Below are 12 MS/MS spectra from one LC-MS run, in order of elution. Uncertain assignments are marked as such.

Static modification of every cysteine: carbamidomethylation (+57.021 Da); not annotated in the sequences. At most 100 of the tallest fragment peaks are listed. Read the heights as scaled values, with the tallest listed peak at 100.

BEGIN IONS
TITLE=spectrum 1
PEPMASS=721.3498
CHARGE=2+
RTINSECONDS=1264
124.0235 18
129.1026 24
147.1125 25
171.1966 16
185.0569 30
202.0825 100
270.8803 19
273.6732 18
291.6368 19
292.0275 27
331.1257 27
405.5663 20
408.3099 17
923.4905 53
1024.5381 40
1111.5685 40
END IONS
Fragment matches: y1 +K 147.1125; y7 923.4905; y8 +T 1024.5381; y9 +S 1111.5685; b2 +SN 202.0825; b3 +E 331.1257; y1-H2O 129.1026; b2-NH3 185.0569
ID: SNESTTQQQYKK, 90%
Modified residues: none; Mass error: +0.4 ppm; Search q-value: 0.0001

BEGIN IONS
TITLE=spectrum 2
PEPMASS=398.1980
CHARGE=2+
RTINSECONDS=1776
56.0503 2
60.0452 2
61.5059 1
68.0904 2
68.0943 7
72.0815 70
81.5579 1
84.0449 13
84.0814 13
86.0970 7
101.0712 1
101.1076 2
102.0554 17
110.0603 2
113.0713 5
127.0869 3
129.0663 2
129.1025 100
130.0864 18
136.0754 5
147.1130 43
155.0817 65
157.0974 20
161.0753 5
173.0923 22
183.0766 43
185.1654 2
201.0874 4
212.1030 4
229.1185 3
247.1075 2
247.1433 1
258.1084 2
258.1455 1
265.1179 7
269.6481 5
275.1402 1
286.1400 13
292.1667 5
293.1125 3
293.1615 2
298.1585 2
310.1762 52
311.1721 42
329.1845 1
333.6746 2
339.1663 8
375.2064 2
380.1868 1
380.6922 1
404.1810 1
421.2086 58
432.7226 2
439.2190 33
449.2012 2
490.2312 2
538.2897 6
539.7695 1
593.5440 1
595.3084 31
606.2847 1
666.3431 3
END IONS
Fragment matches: y1 +K 147.1130; y2 +Y 310.1762; y3 +E 439.2190; y4 +V 538.2897; y4²⁺ 269.6481; y5 +G 595.3084; y5²⁺ 298.1585; y6 +A 666.3431; y6²⁺ 333.6746; b2 +EA 201.0874; b3 +G 258.1084; y1-H2O 129.1025; y1-NH3 130.0864; y2-H2O 292.1667; y3-H2O 421.2086; b2-H2O 183.0766; b4-H2O 339.1663; a1 102.0554; a2 173.0923; internal AG-CO 101.0712; internal AG 129.0663; internal GV 157.0974; internal VE 229.1185; internal EY-CO 265.1179; internal GVE 286.1400; internal EY 293.1125; internal GVEY 449.2012; imm(V) 72.0815; imm(E-H2O) 84.0449; imm(K-NH3) 84.0814; imm(K) 101.1076; imm(Y) 136.0754
ID: EAGVEYK, 99%
Modified residues: none; Mass error: +0.5 ppm; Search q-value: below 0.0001

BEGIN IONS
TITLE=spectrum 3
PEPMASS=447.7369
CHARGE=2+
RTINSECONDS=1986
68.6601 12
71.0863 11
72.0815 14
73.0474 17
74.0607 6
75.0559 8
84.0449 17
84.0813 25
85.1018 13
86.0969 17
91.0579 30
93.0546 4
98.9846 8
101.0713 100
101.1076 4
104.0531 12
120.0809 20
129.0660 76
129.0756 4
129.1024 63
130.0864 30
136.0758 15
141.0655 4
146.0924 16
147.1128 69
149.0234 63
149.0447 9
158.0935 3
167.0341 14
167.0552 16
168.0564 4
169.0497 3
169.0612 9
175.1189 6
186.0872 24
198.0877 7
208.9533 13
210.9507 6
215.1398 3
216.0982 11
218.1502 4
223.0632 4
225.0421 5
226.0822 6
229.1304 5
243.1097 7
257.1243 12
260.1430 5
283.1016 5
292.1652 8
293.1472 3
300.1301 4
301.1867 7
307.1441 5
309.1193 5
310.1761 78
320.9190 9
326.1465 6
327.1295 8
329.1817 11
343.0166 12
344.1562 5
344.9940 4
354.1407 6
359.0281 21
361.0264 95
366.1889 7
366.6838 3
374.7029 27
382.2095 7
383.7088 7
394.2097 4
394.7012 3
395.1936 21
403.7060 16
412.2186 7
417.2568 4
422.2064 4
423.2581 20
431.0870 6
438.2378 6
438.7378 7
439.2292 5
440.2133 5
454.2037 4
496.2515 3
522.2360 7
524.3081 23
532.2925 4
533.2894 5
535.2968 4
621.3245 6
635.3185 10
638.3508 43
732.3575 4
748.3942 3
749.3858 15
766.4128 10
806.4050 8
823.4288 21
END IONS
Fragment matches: y1 +K 147.1128; y2 +Y 310.1761; y3 +L 423.2581; y4 +T 524.3081; y5 +N 638.3508; y6 +Q 766.4128; y6²⁺ 383.7088; y7 +G 823.4288; y7²⁺ 412.2186; b2 +AG 129.0660; b3 +Q 257.1243; y1-H2O 129.1024; y1-NH3 130.0864; y2-H2O 292.1652; y2-NH3 293.1472; y5-NH3 621.3245; y6-H2O 748.3942; y6-NH3 749.3858; y6-H2O²⁺ 374.7029; y7-NH3 806.4050; y7-NH3²⁺ 403.7060; b4-NH3 354.1407; b5-H2O 454.2037; a2 101.0713; a3 229.1304; precursor-NH3²⁺ 439.2292; internal GQ-CO 158.0935; internal GQ 186.0872; internal NT-H2O 198.0877; internal TL 215.1398; internal NT 216.0982; internal QN 243.1097; internal GQN 300.1301; internal QNT-H2O 326.1465; internal NTL 329.1817; internal QNT 344.1562; imm(T) 74.0607; imm(Q-NH3) 84.0449; imm(K-NH3) 84.0813; imm(L/I) 86.0969; imm(K) 101.1076; imm(Y) 136.0758
ID: AGQNTLYK, 99%
Modified residues: none; Mass error: -1.6 ppm; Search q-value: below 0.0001

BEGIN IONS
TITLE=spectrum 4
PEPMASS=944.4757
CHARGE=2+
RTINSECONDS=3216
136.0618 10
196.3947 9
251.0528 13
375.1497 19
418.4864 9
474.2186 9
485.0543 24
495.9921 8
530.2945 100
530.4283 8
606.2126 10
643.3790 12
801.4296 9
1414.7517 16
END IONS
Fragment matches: y5 530.2945; y6 +I 643.3790; y13 1414.7517; b4 375.1497; b5 +V 474.2186
ID: SSAEVQQTQQASIPASQK, 60%

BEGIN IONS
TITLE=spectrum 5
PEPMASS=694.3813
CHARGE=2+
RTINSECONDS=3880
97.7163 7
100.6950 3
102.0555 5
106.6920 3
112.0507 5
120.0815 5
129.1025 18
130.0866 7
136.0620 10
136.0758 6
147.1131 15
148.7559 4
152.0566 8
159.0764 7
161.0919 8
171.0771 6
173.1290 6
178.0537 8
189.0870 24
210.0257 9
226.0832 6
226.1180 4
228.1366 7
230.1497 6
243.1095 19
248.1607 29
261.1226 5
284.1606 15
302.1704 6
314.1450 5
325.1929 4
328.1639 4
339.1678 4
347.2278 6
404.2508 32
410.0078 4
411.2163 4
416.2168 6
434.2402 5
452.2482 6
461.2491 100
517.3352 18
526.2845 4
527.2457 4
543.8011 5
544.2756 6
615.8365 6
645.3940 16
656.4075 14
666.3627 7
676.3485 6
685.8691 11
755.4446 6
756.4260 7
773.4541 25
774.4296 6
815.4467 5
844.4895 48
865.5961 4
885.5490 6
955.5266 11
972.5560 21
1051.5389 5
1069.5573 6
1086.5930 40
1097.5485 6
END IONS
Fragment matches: y1 +K 147.1131; y2 +T 248.1607; y3 +V 347.2278; y4 +G 404.2508; y5 +L 517.3352; y6 +Q 645.3940; y7 +Q 773.4541; y8 +A 844.4895; y9 +Q 972.5560; y10 +N 1086.5930; y10²⁺ 543.8011; b2 +TS 189.0870; b3 +I 302.1704; b4 +N 416.2168; b5 +Q 544.2756; y1-H2O 129.1025; y1-NH3 130.0866; y2-H2O 230.1497; y7-H2O 755.4446; y7-NH3 756.4260; y9-NH3 955.5266; y10-NH3 1069.5573; b2-H2O 171.0771; b3-H2O 284.1606; b5-NH3 527.2457; a2 161.0919; precursor-NH3²⁺ 685.8691; internal IN 228.1366; internal NQ 243.1095; internal NQA 314.1450; internal QAQ 328.1639
ID: TSINQAQQLGVTK, 99%
Modified residues: none; Mass error: +1.0 ppm; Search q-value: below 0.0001

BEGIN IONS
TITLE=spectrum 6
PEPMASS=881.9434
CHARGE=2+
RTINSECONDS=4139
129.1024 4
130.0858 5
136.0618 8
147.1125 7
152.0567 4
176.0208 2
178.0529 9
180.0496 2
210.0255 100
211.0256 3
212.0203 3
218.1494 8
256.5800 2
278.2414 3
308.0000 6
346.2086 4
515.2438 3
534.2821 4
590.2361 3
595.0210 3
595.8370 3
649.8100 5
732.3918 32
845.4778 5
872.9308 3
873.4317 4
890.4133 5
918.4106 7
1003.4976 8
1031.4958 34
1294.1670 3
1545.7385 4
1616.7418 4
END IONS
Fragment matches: y1 +K 147.1125; y2 +A 218.1494; y4 +GA 346.2086; y6 +ST 534.2821; y8 +PT 732.3918; y9 +I 845.4778; b8 918.4106; b9 +I 1031.4958; b15 1545.7385; b16 +A 1616.7418; y1-H2O 129.1024; y1-NH3 130.0858; b12-H2O²⁺ 649.8100; a8 890.4133; a9 1003.4976; precursor-H2O²⁺ 872.9308; precursor-NH3²⁺ 873.4317; internal PTSTGA 515.2438
ID: ARSCNESIIPTSTGAAK, 90%
Modified residues: only the fixed ones; Mass error: +2.4 ppm; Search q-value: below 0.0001

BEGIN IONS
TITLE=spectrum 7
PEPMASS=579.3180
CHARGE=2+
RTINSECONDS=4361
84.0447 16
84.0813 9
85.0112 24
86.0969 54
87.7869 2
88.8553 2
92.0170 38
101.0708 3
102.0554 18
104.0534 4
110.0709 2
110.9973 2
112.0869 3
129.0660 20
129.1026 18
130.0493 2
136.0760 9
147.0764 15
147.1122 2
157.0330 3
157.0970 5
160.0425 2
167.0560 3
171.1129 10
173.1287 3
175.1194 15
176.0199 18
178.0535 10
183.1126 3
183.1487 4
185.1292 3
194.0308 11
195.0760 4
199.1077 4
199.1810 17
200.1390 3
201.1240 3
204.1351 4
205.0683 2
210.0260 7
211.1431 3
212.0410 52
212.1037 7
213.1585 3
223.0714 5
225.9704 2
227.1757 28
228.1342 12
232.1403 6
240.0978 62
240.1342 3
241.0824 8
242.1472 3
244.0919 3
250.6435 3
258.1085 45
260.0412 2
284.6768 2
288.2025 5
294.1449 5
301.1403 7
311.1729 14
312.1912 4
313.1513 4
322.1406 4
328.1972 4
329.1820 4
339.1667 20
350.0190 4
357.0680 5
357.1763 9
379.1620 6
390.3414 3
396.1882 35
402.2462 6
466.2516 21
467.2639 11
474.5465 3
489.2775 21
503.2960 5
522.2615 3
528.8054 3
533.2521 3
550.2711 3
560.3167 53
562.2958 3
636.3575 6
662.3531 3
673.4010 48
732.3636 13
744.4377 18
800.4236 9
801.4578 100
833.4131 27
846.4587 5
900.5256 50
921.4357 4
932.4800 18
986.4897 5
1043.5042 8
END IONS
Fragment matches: y1 +R 175.1194; y2 +I 288.2025; y3 +N 402.2462; y4 +S 489.2775; y5 +A 560.3167; y6 +L 673.4010; y7 +A 744.4377; y8 +G 801.4578; y9 +V 900.5256; b2 +EQ 258.1085; b3 +V 357.1763; y6-H2O²⁺ 328.1972; b2-H2O 240.0978; b2-NH3 241.0824; b3-H2O 339.1667; b4-H2O 396.1882; a1 102.0554; a3 329.1820; internal GA 129.0660; internal VG-CO 129.1026; internal VG 157.0970; internal AL 185.1292; internal QV-CO 200.1390; internal QV 228.1342; imm(E-H2O) 84.0447; imm(L/I) 86.0969; imm(Q) 101.0708; imm(R-NH3) 112.0869
ID: EQVGALASNIR, 99%
Modified residues: none; Mass error: +1.2 ppm; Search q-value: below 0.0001
Another precursor seems to contribute: ILVTGGDSAIGR/2 at m/z 579.83, with b2 227.1757; y2 232.1403; y5 503.2960; y8 732.3636; y9 833.4131; y10 932.4800

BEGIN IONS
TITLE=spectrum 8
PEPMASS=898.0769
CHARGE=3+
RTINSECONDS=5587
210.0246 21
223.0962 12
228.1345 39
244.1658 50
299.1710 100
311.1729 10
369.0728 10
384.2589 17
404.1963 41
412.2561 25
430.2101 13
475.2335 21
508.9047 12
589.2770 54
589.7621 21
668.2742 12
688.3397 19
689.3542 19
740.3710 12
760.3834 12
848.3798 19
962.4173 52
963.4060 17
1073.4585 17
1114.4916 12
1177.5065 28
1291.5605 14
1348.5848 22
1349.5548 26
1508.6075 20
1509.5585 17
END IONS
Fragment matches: y2 +PK 244.1658; y3 +C 404.1963; y4 +A 475.2335; y5 +N 589.2770; y6 +V 688.3397; y7 +C 848.3798; y8 +N 962.4173; y10 +SQ 1177.5065; y11 +N 1291.5605; y12 +G 1348.5848; y13 +C 1508.6075; b2 +LN 228.1345; b3 +A 299.1710; b4 +L 412.2561; y9-NH3 1073.4585; b8-H2O 740.3710; a4 384.2589; internal NALM 430.2101
ID: LNALMGTGGLQQCGNSQNCVNACPK, 99%
Modified residues: only the fixed ones; Mass error: +3.8 ppm; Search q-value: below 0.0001

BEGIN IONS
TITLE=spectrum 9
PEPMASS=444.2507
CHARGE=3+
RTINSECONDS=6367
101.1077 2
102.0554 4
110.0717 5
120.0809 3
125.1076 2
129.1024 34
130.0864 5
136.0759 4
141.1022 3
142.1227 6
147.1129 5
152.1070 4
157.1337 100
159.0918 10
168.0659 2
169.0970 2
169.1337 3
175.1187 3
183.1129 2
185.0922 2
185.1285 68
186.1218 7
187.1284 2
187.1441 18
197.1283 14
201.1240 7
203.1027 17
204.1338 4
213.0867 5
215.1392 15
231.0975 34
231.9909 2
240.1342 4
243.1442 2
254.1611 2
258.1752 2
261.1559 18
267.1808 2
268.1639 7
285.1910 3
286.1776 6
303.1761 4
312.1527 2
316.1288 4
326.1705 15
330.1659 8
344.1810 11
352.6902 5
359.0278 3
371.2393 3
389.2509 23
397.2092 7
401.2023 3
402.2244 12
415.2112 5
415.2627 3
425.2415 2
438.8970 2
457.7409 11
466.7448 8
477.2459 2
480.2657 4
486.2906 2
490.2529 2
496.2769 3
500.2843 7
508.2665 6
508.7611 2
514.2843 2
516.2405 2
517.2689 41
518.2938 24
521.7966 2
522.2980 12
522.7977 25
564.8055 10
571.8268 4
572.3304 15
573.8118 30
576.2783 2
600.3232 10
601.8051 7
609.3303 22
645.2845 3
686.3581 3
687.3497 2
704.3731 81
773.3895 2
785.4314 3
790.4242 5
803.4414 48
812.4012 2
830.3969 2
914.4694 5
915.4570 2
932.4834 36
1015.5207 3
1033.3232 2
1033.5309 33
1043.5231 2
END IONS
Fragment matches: y1 +K 147.1129; y2 +G 204.1338; y3 +G 261.1559; y4 +K 389.2509; y5 +E 518.2938; y6 +W 704.3731; y6²⁺ 352.6902; y7 +V 803.4414; y7²⁺ 402.2244; y8 +E 932.4834; y8²⁺ 466.7448; y9 +T 1033.5309; y9²⁺ 517.2689; y10²⁺ +L 573.8118; y11²⁺ +A 609.3303; b2 +IA 185.1285; y1-H2O 129.1024; y1-NH3 130.0864; y2-H2O 186.1218; y3-H2O 243.1442; y4-H2O 371.2393; y5-H2O 500.2843; y6-H2O 686.3581; y6-NH3 687.3497; y6-NH3²⁺ 344.1810; y7-H2O 785.4314; y8-H2O 914.4694; y8-NH3 915.4570; y8-H2O²⁺ 457.7409; y9-H2O 1015.5207; y9-H2O²⁺ 508.2665; y9-NH3²⁺ 508.7611; y10-H2O²⁺ 564.8055; y11-H2O²⁺ 600.3232; a2 157.1337; internal LT-CO 187.1441; internal LT-H2O 197.1283; internal TE-CO 203.1027; internal TE-H2O 213.0867; internal LT 215.1392; internal TE 231.0975; internal ALT-H2O 268.1639; internal ALT 286.1776; internal WE 316.1288; internal TEV 330.1659; imm(K) 101.1077; imm(E) 102.0554; imm(W) 159.0918
ID: IALTEVWEKGGK, 99%
Modified residues: none; Mass error: +0.8 ppm; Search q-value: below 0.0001

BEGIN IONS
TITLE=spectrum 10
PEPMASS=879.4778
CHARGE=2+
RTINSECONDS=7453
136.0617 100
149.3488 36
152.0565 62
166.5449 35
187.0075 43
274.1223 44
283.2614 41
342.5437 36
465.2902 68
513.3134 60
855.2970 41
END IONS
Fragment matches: y4 513.3134; y7²⁺ +IFR 465.2902; b2 +LC 274.1223
ID: LCLAQQDIFRPQLR, 60%

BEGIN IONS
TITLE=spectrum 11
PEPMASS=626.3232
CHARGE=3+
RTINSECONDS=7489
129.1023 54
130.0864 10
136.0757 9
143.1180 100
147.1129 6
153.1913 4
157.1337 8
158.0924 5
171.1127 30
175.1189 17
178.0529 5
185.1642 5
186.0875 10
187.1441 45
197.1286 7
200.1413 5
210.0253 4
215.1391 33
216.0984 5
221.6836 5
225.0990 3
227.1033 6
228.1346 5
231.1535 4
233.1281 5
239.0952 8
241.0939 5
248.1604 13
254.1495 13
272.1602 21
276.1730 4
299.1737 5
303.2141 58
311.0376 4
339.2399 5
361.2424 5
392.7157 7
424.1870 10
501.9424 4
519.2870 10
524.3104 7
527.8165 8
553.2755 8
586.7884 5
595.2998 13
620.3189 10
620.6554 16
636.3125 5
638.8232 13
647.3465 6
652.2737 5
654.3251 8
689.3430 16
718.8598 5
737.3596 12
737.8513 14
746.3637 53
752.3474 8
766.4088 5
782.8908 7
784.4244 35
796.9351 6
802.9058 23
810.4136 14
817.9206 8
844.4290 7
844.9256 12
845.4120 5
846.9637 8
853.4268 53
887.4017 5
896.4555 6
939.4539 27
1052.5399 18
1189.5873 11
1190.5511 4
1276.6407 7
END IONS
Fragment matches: y1 +K 147.1129; y2 +T 248.1604; y3 +L 361.2424; y4 +Y 524.3104; y6 +PY 784.4244; y6²⁺ 392.7157; y13²⁺ 817.9206; y1-H2O 129.1023; y1-NH3 130.0864; y6-H2O 766.4088; b10-H2O²⁺ 586.7884; a2 215.1391; precursor-H2O³⁺ 620.3189; imm(Y) 136.0757; precursor-H2O³⁺ iso1 620.6554
ID: EIAKCSEFKPYYLTK, 90%
Modified residues: only the fixed ones; Mass error: +2.0 ppm; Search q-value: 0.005
Another precursor seems to contribute: GITINTSHIEYQTDKR/3 at m/z 625.99, with b2 171.1127; y1 175.1189; b3 272.1602; y2 303.2141; y4 519.2870; y5 647.3465; y6 810.4136; y7 939.4539; y8 1052.5399

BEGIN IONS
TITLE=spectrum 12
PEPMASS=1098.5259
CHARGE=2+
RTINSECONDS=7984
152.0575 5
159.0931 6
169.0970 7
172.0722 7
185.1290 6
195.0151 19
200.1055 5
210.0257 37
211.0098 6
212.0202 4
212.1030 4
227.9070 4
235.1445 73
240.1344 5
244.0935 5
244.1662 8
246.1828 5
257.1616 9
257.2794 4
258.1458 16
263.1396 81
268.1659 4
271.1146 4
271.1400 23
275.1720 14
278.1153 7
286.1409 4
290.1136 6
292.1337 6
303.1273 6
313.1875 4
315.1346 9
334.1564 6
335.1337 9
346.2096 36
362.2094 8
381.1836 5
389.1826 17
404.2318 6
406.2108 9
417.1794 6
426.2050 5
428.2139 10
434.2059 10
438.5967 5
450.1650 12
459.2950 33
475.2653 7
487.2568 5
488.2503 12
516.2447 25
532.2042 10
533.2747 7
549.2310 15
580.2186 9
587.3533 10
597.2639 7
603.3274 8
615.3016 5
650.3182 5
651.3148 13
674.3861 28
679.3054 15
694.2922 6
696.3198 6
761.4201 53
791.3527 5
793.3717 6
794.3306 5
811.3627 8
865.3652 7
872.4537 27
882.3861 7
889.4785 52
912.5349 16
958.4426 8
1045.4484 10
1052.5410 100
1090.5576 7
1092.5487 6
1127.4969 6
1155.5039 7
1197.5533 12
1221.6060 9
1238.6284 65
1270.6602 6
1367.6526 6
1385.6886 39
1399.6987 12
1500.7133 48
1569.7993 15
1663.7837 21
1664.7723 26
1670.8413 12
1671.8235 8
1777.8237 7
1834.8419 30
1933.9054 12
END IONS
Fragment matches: y2 +QK 275.1720; y3 +A 346.2096; y4 +L 459.2950; y5 +Q 587.3533; y6 +S 674.3861; y7 +S 761.4201; y8 +Q 889.4785; y9 +Y 1052.5410; y10 +W 1238.6284; y11 +F 1385.6886; y12 +D 1500.7133; y13 +Y 1663.7837; y14 +N 1777.8237; y15 +G 1834.8419; y16 +V 1933.9054; b2 +VY 263.1396; b3 +V 362.2094; b5 +GN 533.2747; b7 +YD 811.3627; b8 +F 958.4426; y2-H2O 257.1616; y2-NH3 258.1458; y8-NH3 872.4537; y10-NH3 1221.6060; b5-NH3 516.2447; b6-NH3 679.3054; b7-NH3 794.3306; b9-NH3 1127.4969; a2 235.1445; internal GN 172.0722; internal AQ 200.1055; internal VGN 271.1400; internal NY 278.1153; internal FW 334.1564; internal GNY 335.1337; internal YVGN 434.2059; internal GNYD 450.1650; imm(W) 159.0931
ID: VYVGNYDFWYQSSQLAQK, 99%
Modified residues: none; Mass error: +2.2 ppm; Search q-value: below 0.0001
Another precursor seems to contribute: AIQDVTGLEENDPVIQAWAK/2 at m/z 1099.07, with b2 185.1290; b3 313.1875; y3 404.2318; b4 428.2139; y4 475.2653; y5 603.3274; y8 912.5349; y12 1399.6987; y14 1569.7993; y15 1670.8413

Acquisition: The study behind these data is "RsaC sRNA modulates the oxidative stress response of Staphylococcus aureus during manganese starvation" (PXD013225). The analysed material came from Staphylococcus aureus. Cytoplasmic protein extracts from cells grown 6 h, trypsin digestion, label-free spectral count nanoLC-MS/MS (TripleTOF 5600 or Q Exactive), in triplicate. Recorded for this sample: material: cytoplasmic proteins; method: label-free nanoLC-MS/MS. Digestion protease: trypsin.